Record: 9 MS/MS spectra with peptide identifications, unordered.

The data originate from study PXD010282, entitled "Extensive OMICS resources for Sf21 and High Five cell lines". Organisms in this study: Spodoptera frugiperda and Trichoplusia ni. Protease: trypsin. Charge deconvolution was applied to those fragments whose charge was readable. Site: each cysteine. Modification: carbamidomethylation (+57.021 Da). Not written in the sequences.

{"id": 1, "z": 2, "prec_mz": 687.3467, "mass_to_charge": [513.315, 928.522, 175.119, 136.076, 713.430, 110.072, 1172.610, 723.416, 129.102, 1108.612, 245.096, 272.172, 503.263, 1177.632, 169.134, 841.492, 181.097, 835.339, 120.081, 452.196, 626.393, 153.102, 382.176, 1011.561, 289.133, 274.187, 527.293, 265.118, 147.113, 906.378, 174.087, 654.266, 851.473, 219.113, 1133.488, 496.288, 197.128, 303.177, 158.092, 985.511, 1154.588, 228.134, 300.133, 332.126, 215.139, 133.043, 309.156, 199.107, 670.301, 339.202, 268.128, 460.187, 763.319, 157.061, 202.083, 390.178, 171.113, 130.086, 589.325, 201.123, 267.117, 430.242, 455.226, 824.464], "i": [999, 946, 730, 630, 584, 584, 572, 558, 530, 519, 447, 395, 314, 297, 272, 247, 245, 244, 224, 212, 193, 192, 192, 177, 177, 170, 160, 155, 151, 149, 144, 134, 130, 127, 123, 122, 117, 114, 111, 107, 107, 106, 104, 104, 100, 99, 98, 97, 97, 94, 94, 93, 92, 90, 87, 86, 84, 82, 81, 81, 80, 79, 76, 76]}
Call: NSPM(ox)SQSLPIQR
Chance of being right: 99%
Precursor mass error: +1.4 ppm
Matched intensity: 40%
Precursor neutral mass: 1372.679 Da
Order not fixed by the main ion series: N1-S2, P3-M4, P9-I10
Annotation: {"158.092": "y1-NH3", "174.087": "a2", "175.119": "y1", "202.083": "b2", "303.177": "y2", "332.126": "SPM(ox) internal", "339.202": "PIQ internal", "460.187": "PM(ox)SQ internal", "496.288": "y4-NH3", "513.315": "y4", "626.393": "y5", "713.430": "y6", "824.464": "y7-NH3", "841.492": "y7", "928.522": "y8", "1011.561": "y9-CH4SO", "1108.612": "y10-CH4SO", "1172.610": "y10"}

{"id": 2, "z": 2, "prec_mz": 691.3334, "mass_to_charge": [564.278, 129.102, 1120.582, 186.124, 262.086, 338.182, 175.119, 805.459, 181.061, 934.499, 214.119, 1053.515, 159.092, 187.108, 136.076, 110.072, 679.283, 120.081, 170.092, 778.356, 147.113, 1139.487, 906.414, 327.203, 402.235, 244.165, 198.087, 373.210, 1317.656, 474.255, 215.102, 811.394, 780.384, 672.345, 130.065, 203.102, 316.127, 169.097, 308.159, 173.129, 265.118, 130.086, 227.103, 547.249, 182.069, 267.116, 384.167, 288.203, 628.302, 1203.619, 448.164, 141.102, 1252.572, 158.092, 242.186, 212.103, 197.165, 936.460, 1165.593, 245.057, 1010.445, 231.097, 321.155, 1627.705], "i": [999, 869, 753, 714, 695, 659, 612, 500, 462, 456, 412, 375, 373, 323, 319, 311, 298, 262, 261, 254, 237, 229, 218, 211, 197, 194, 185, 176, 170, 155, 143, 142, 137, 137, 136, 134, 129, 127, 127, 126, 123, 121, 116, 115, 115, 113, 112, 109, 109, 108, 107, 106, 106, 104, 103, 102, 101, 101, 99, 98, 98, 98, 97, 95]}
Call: NM(ox)WELKPEYR
Chance of being right: 99%
Precursor mass error: +1.9 ppm
Matched intensity: 40%
Precursor neutral mass: 1380.652 Da
Order not fixed by the main ion series: N1-M2, L5-K6, P7-E8
Annotation: {"136.076": "Y immonium", "158.092": "y1-NH3", "159.092": "W immonium", "175.119": "y1", "198.087": "b2-CH4SO", "245.057": "b2-NH3", "262.086": "b2", "321.155": "y2-NH3", "338.182": "y2", "384.167": "b3-CH4SO", "448.164": "b3", "547.249": "y4-NH3", "564.278": "y4", "805.459": "y6", "934.499": "y7", "1120.582": "y8", "1203.619": "y9-CH4SO"}

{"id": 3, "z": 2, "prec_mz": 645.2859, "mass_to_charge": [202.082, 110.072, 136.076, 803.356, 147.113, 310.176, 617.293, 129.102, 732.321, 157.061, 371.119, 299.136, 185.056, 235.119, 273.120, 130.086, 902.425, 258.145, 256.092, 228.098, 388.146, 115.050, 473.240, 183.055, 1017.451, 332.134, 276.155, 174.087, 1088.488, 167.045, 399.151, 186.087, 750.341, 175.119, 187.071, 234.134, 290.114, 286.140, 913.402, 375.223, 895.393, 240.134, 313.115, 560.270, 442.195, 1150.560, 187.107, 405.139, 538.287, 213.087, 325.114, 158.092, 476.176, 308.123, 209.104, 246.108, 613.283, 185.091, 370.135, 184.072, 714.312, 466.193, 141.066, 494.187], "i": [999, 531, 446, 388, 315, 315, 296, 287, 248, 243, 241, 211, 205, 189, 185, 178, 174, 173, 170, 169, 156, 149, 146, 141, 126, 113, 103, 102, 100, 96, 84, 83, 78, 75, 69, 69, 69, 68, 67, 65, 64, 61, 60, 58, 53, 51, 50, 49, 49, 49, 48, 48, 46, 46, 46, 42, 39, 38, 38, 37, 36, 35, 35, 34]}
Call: SNADVADGSYYK
Chance of being right: 99%
Precursor mass error: +0.1 ppm
Matched intensity: 62%
Protein: beta-glucosidase (LOC118274029, A0A9R0DBS8)
Residues: 77-88
Taxon: Spodoptera frugiperda
Precursor neutral mass: 1288.557 Da
Order not fixed by the main ion series: S1-N2
Annotation: {"129.102": "y1-H2O", "130.086": "y1-NH3", "136.076": "Y immonium", "147.113": "y1", "158.092": "NA-CO internal", "174.087": "a2", "184.072": "b2-H2O", "185.056": "b2-NH3", "186.087": "NA internal", "187.071": "AD internal", "202.082": "b2", "256.092": "b3-NH3", "273.120": "b3", "286.140": "ADV internal", "290.114": "GSY-H2O internal", "308.123": "GSY internal", "310.176": "y2", "370.135": "b4-H2O", "371.119": "b4-NH3", "388.146": "b4", "473.240": "y3", "560.270": "y4", "617.293": "y5", "714.312": "y6-H2O", "732.321": "y6", "803.356": "y7", "902.425": "y8", "1017.451": "y9", "1088.488": "y10"}

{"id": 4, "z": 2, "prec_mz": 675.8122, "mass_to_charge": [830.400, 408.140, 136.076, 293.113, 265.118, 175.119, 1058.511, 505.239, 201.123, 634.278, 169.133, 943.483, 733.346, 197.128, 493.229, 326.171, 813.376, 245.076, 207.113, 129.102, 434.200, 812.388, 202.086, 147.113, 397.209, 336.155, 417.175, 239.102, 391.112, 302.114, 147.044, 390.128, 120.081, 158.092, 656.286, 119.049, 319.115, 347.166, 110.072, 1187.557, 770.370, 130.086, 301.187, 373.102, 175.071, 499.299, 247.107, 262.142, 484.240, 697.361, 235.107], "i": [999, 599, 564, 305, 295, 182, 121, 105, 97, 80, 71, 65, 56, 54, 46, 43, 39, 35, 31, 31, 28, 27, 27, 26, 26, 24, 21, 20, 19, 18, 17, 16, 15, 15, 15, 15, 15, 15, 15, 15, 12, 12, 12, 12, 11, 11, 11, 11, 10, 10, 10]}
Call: YEDIPVEASGDR
Chance of being right: 99%
Precursor mass error: -0.1 ppm
Matched intensity: 87%
Precursor neutral mass: 1349.610 Da
Order not fixed by the main ion series: G10-D11
Annotation: {"136.076": "Y immonium", "158.092": "y1-NH3", "169.133": "PV-CO internal", "175.119": "y1", "197.128": "PV internal", "245.076": "ED internal", "265.118": "a2", "293.113": "b2", "326.171": "DIP internal", "347.166": "y3", "390.128": "b3-H2O", "397.209": "PVEA internal", "408.140": "b3", "417.175": "y4-NH3", "434.200": "y4", "484.240": "PVEAS internal", "505.239": "y5", "634.278": "y6", "733.346": "y7", "812.388": "y8-H2O", "813.376": "y8-NH3", "830.400": "y8", "943.483": "y9", "1058.511": "y10", "1187.557": "y11"}

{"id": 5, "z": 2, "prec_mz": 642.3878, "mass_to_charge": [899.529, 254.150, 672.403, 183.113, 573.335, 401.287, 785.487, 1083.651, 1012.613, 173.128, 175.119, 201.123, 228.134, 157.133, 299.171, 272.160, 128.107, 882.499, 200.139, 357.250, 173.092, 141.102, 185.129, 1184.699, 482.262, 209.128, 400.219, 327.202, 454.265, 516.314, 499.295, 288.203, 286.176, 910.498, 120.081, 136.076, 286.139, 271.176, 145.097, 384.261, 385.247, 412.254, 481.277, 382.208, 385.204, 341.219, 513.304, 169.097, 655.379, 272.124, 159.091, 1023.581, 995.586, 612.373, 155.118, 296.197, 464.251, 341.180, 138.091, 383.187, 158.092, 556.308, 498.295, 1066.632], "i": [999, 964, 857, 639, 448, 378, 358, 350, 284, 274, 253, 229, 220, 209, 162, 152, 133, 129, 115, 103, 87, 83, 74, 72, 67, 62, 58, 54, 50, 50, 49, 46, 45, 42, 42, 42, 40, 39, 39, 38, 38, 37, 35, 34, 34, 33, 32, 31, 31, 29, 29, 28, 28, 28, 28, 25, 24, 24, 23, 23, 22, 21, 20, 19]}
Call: VTAINIVGDLLR
Chance of being right: 99%
Precursor mass error: +0.1 ppm
Matched intensity: 90%
Precursor neutral mass: 1282.761 Da
Order not fixed by the main ion series: none
Annotation: {"145.097": "TA-CO internal", "157.133": "AI-CO internal", "158.092": "y1-NH3", "173.092": "TA internal", "173.128": "a2", "175.119": "y1", "183.113": "b2-H2O", "185.129": "AI internal", "200.139": "IN-CO internal", "201.123": "b2", "228.134": "IN internal", "254.150": "b3-H2O", "271.176": "y2-NH3", "272.124": "VGD internal", "272.160": "b3", "286.139": "GDL internal", "286.176": "TAI internal", "288.203": "y2", "299.171": "AIN internal", "327.202": "NIV internal", "341.219": "INI internal", "357.250": "a4", "384.261": "y3-NH3", "385.247": "b4", "400.219": "TAIN internal", "401.287": "y3", "412.254": "AINI internal", "481.277": "b5-H2O", "482.262": "b5-NH3", "516.314": "y4", "556.308": "y5-NH3", "573.335": "y5", "612.373": "b6", "655.379": "y6-NH3", "672.403": "y6", "785.487": "y7", "882.499": "y8-NH3", "899.529": "y8", "995.586": "y9-NH3", "1012.613": "y9", "1066.632": "y10-NH3", "1083.651": "y10", "1184.699": "y11"}

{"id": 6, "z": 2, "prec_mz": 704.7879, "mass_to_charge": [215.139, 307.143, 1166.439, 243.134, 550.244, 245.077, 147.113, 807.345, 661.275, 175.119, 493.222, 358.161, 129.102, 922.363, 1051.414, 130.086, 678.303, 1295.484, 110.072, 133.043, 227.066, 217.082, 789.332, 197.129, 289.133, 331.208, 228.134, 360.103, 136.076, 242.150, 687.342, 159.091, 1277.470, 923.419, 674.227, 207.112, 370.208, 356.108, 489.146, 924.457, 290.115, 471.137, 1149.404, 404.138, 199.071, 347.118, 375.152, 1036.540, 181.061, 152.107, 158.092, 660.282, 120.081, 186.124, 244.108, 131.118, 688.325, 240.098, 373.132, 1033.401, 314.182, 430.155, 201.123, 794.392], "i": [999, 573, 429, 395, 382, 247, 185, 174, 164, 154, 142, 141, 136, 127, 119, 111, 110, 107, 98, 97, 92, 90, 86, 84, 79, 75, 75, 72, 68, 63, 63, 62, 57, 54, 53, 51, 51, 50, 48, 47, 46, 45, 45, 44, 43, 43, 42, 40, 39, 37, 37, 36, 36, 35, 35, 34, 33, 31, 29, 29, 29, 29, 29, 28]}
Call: LEDEDEQGWCK
Chance of being right: 99%
Precursor mass error: -0.0 ppm
Matched intensity: 78%
Precursor neutral mass: 1407.561 Da
Order not fixed by the main ion series: none
Annotation: {"129.102": "y1-H2O", "130.086": "y1-NH3", "133.043": "C(cam) immonium", "147.113": "y1", "159.091": "W immonium", "215.139": "a2", "217.082": "ED-CO internal", "227.066": "ED-H2O internal", "243.134": "b2", "244.108": "GW internal", "245.077": "ED internal", "289.133": "y2-H2O", "290.115": "y2-NH3", "307.143": "y2", "347.118": "WC internal", "358.161": "b3", "360.103": "DED internal", "373.132": "DEQ internal", "404.138": "GWC internal", "430.155": "DEQG internal", "489.146": "EDED internal", "493.222": "y3", "550.244": "y4", "661.275": "y5-NH3", "678.303": "y5", "789.332": "y6-H2O", "807.345": "y6", "922.363": "y7", "1033.401": "y8-H2O", "1051.414": "y8", "1149.404": "y9-NH3", "1166.439": "y9", "1277.470": "y10-H2O", "1295.484": "y10"}

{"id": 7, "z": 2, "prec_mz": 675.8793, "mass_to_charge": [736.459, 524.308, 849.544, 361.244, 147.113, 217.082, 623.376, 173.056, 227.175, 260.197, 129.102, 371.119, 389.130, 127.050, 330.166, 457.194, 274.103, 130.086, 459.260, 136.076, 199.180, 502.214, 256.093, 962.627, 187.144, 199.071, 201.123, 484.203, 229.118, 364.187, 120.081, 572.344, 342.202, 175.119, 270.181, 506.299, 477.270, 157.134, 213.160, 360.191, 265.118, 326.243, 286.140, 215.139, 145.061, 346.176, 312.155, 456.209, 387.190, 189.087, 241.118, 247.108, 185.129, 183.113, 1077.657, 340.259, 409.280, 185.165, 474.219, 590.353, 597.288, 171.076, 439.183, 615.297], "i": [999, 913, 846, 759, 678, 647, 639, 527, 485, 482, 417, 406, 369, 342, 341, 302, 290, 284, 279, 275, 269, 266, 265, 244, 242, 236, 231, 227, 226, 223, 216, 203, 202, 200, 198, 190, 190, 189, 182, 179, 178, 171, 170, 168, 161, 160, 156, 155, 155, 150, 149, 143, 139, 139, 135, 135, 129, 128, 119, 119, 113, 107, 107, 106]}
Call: GDTDLLLVYTLK
Chance of being right: 99%
Precursor mass error: -0.1 ppm
Matched intensity: 81%
Precursor neutral mass: 1349.744 Da
Order not fixed by the main ion series: G1-D2
Annotation: {"129.102": "y1-H2O", "130.086": "y1-NH3", "136.076": "Y immonium", "145.061": "a2", "147.113": "y1", "173.056": "b2", "185.165": "LV-CO internal", "187.144": "TL-CO internal", "189.087": "DT-CO internal", "199.071": "DT-H2O internal", "199.180": "LL-CO internal", "201.123": "DL-CO internal", "213.160": "LV internal", "215.139": "TL internal", "217.082": "DT internal", "227.175": "LL internal", "229.118": "DL internal", "247.108": "YT-H2O internal", "256.093": "b3-H2O", "260.197": "y2", "265.118": "YT internal", "274.103": "b3", "312.155": "TDL-H2O internal", "326.243": "LLV internal", "330.166": "TDL internal", "340.259": "LLL internal", "342.202": "DLL internal", "346.176": "VYT-H2O internal", "361.244": "y3", "364.187": "VYT internal", "371.119": "b4-H2O", "389.130": "b4", "474.219": "a5", "477.270": "LVYT internal", "484.203": "b5-H2O", "502.214": "b5", "506.299": "y4-H2O", "524.308": "y4", "597.288": "b6-H2O", "615.297": "b6", "623.376": "y5", "736.459": "y6", "849.544": "y7", "962.627": "y8", "1077.657": "y9"}

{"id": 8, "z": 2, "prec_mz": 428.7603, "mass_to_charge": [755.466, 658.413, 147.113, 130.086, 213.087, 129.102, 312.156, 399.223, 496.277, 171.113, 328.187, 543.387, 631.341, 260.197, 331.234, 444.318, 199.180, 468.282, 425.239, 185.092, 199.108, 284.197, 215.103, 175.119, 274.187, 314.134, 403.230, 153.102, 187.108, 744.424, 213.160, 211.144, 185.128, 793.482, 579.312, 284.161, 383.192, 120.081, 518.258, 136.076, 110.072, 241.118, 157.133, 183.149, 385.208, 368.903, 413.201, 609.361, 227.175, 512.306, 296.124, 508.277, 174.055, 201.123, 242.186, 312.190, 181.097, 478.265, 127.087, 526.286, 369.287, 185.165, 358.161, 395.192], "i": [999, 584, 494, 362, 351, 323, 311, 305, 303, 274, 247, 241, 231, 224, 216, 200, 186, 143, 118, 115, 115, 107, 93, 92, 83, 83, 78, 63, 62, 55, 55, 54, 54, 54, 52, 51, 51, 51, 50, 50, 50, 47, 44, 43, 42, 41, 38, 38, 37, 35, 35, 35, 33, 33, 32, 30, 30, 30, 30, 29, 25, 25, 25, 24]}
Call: TPDVLAIK
Chance of being right: 99%
Precursor mass error: -0.6 ppm
Matched intensity: 79%
Protein: SFRICE_033448 (SFRICE_033448, A0A2H1VX67)
Residues: 82-89
Taxon: Spodoptera frugiperda
Precursor neutral mass: 855.506 Da
Order not fixed by the main ion series: none
Annotation: {"129.102": "y1-H2O", "130.086": "y1-NH3", "147.113": "y1", "157.133": "LA-CO internal", "171.113": "a2", "181.097": "b2-H2O", "185.092": "PD-CO internal", "185.128": "LA internal", "185.165": "VL-CO internal", "187.108": "DV-CO internal", "199.108": "b2", "213.087": "PD internal", "213.160": "VL internal", "215.103": "DV internal", "242.186": "y2-H2O", "260.197": "y2", "284.197": "VLA internal", "296.124": "b3-H2O", "312.156": "PDV internal", "314.134": "b3", "328.187": "DVL internal", "331.234": "y3", "385.208": "a4", "395.192": "b4-H2O", "399.223": "DVLA internal", "413.201": "b4", "425.239": "PDVL internal", "444.318": "y4", "496.277": "PDVLA internal", "508.277": "b5-H2O", "526.286": "b5", "543.387": "y5", "579.312": "b6-H2O", "609.361": "PDVLAI internal", "658.413": "y6", "755.466": "y7"}

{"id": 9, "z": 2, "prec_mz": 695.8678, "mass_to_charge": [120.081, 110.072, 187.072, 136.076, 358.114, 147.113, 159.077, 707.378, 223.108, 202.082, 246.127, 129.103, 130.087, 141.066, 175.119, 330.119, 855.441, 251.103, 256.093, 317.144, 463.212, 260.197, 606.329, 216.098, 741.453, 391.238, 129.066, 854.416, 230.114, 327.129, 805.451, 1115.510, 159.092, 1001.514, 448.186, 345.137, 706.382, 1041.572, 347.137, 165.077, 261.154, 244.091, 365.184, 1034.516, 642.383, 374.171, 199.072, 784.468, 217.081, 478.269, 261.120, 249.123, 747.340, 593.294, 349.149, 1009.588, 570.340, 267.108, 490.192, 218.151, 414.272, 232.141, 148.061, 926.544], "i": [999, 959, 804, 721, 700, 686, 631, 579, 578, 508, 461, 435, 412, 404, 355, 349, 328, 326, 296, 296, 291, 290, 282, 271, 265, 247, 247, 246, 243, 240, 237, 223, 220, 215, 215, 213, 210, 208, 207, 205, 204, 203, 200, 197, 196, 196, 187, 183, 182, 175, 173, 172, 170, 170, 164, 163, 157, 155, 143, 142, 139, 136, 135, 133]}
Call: AGDTQLVLDLM(ox)AK
Chance of being right: 99%
Precursor mass error: +2.6 ppm
Matched intensity: 24%
Precursor neutral mass: 1389.721 Da
Order not fixed by the main ion series: A1-G2, Q5-L6
Annotation: {"129.066": "b2", "129.103": "y1-H2O", "130.087": "y1-NH3", "147.113": "y1", "216.098": "a3", "218.151": "y2", "244.091": "b3", "317.144": "a4", "327.129": "b4-H2O", "345.137": "b4", "365.184": "y3", "414.272": "y4-CH4SO", "478.269": "y4", "593.294": "y5", "642.383": "y6-CH4SO", "706.382": "y6", "741.453": "y7-CH4SO", "805.451": "y7"}